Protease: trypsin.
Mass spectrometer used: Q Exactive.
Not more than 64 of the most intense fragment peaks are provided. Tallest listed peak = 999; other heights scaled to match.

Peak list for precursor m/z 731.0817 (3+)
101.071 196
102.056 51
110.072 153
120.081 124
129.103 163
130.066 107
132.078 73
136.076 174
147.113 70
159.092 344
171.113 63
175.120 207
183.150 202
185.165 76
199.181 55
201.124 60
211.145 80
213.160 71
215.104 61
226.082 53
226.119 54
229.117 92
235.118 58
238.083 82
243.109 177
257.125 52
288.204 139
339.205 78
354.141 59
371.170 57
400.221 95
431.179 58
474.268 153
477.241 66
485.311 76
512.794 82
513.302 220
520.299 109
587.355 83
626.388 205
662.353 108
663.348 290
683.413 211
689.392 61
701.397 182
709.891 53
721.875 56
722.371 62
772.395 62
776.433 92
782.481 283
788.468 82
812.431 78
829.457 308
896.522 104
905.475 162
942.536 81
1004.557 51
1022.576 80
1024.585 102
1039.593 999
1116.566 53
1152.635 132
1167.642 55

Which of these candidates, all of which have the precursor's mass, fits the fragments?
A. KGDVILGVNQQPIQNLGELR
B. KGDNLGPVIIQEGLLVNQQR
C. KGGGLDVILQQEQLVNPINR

A fits best.

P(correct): 0.99
Marked peaks: y1 = 175.120, y2 = 288.204, y4 = 474.268, y5 = 587.355, y6 = 701.397, y7 = 829.457, y8 = 942.536, y9 = 1039.593, y9^2 = 520.299, y10 = 1167.642, b4 = 400.221, b5 = 513.302, b6 = 626.388, b7 = 683.413, b8 = 782.481, b9 = 896.522, b10 = 1024.585, b10^2 = 512.794, b11 = 1152.635, y7-NH3 = 812.431, a5 = 485.311, int LG = 171.113, int PI-CO = 183.150, int VI-CO = 185.165, int PI = 211.145, int VI = 213.160, int DV = 215.104, int QP = 226.119, int NQ = 243.109, int QQ = 257.125, int QPI = 339.205, int NQQ = 371.170, imm Q = 101.071, imm E = 102.056